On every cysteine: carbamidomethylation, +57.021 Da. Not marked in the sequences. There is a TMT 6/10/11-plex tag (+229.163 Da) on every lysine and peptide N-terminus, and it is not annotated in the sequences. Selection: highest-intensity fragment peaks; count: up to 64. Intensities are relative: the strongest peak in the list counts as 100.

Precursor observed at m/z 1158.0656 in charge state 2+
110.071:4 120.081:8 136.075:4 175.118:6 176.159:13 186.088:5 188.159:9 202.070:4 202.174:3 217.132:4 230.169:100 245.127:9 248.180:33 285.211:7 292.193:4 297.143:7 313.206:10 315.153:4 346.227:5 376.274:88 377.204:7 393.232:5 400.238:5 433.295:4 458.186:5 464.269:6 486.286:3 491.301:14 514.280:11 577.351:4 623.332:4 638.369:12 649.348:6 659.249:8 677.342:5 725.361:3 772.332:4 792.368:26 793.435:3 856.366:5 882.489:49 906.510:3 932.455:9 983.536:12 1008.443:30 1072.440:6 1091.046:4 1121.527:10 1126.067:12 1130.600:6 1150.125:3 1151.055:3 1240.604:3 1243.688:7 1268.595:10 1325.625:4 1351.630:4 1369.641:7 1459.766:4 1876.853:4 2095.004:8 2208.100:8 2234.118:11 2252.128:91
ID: M[+15.9949]SNYDTDLFTPFFDK
P(correct): 99%
Modifications: oxidation on M1
Calculated mass: 2314.1233 Da
Matched intensity: 57%
Cleavages seen: 9 of 14
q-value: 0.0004
Protein match: Alanine--tRNA ligase (NEMVEDRAFT_v1g189992, A7SHU9)
Location: 254-268
Species: Nematostella vectensis
Measured neutral mass: 2314.117 Da
Interpreted peaks:
y1+: 376.274
y2+: 491.301
y3+: 638.369
y5+: 882.489
y6+: 983.536
y7+: 1130.600
y8+: 1243.688
y10+: 1459.766
b1+: 377.204
b5+: 856.366
b7+: 1072.440
b2-CH4SO+: 400.238
b3-CH4SO+: 514.280
b4-CH4SO+: 677.342
b5-CH4SO+: 792.368
b7-CH4SO+: 1008.443
b8-CH4SO+: 1121.527
b9-CH4SO+: 1268.595
b10-CH4SO+: 1369.641
p-CH4SO++: 1126.067
imm F: 120.081
imm Y: 136.075
intact tag: 230.169

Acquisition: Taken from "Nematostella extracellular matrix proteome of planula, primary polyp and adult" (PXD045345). In terms of species, the sample is from Nematostella vectensis. Recorded for this sample: material: decellularized mesoglea (extracellular matrix). Digestion: trypsin. Data acquired on Q Exactive.